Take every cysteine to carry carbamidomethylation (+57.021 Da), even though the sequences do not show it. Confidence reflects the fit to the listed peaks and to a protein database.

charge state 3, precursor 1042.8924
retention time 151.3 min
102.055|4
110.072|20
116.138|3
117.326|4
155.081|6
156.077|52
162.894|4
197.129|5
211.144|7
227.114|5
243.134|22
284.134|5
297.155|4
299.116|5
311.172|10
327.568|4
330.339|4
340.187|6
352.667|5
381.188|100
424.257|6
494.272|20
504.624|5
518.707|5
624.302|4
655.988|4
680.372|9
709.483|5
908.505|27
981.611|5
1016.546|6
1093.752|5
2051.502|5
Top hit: IELEPVNIPLEQDDSILLSTVQSVIPGAH (very likely)
Mods: none | Formula: C139H228N34O47 | Monoisotopic mass: 3125.6496 Da | Intensity explained: 80% | Cleavages seen: 8 of 28 | Protein match: TAR DNA-binding protein 43 N-terminal domain-containing protein (Bm9363, A0A4E9F1C6) | Precursor neutral mass: 3125.655 Da | Order not fixed by the main ion series: I1-E2, L3-I8, P9-Q22, S23-V24
Matched peaks: immonium E (102.055), immonium H (110.072), internal-PG (155.081), y1 (156.077), internal-PV (197.129), internal-IP (211.144), y2 (227.114), b2 (243.134), y3 (284.134), internal-PVN (311.172), internal-LEP (340.187), y4 (381.188), internal-PVNI (424.257), y5 (494.272), y7 (680.372), b8 (908.505)

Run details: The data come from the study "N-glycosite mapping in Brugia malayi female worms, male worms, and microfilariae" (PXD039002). In terms of species, the sample is from Brugia malayi. For digestion, trypsin was used. Measured on Q Exactive (HCD).